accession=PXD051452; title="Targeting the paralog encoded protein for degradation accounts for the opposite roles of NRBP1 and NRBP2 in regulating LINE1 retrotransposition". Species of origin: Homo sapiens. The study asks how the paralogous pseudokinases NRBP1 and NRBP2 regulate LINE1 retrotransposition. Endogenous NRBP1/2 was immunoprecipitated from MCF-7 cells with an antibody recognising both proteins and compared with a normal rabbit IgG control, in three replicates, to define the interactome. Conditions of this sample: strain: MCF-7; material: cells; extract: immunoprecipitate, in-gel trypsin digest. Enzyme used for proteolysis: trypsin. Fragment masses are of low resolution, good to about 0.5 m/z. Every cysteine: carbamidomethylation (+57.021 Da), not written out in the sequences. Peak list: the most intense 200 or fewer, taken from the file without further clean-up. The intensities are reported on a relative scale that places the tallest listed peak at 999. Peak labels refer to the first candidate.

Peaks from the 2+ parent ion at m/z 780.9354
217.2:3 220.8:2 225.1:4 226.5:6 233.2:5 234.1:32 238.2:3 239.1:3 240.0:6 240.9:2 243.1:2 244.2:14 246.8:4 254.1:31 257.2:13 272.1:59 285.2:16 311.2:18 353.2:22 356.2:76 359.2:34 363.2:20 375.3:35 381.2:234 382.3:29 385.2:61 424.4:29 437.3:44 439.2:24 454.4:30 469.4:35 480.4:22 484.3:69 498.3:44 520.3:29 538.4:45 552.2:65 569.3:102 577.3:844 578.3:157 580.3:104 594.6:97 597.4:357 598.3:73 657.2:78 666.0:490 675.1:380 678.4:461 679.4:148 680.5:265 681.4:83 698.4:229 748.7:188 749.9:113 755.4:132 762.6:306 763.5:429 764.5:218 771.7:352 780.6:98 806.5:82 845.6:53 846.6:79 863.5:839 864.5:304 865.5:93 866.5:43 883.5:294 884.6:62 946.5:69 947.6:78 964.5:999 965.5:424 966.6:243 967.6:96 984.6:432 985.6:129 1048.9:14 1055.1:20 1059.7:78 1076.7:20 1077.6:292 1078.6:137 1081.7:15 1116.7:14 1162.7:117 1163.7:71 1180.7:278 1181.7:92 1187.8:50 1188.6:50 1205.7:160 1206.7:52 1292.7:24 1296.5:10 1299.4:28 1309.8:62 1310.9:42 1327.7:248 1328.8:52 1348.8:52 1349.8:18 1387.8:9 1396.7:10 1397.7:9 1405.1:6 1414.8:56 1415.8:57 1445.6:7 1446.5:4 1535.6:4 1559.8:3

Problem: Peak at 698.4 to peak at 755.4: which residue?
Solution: Observed 57.0, residue mass 57.0, matched to glycine (G).

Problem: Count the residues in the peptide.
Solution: 14 residues in total.

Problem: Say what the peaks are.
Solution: y2 = 234.1, b3 = 356.2, y3 = 381.2, y3 isotope = 382.3, y4 = 480.4, b4 = 484.3, a5 = 569.3, y5 = 577.3, y5 isotope = 578.3, b5-NH3 = 580.3, b5 = 597.4, b5 isotope = 598.3, y12-H2O^2+ = 666.0, y12^2+ = 675.1, y6 = 678.4, y6 isotope = 679.4, b6-H2O = 680.5, b6 = 698.4, b7 = 755.4, precursor-H2O^2+ = 771.7, y7 = 806.5, y8-H2O = 845.6, y8 = 863.5, y8 isotope = 864.5, b8 = 883.5, b8 isotope = 884.6, y9-H2O = 946.5, y9-NH3 = 947.6, y9 = 964.5, y9 isotope = 965.5, b9 = 984.6, b9 isotope = 985.6, y10-H2O = 1059.7, y10 = 1077.6, y10 isotope = 1078.6, b11-H2O = 1162.7, b11 = 1180.7, b11 isotope = 1181.7, y11-H2O = 1187.8, y11 = 1205.7, y11 isotope = 1206.7, b12-H2O = 1309.8, b12 = 1327.7, b12 isotope = 1328.8, y12 = 1348.8, y12 isotope = 1349.8, b13 = 1414.8, b13 isotope = 1415.8

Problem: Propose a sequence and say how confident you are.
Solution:
1. VLE[Methyl]QLTGQTPVFSK (confidence 0.90)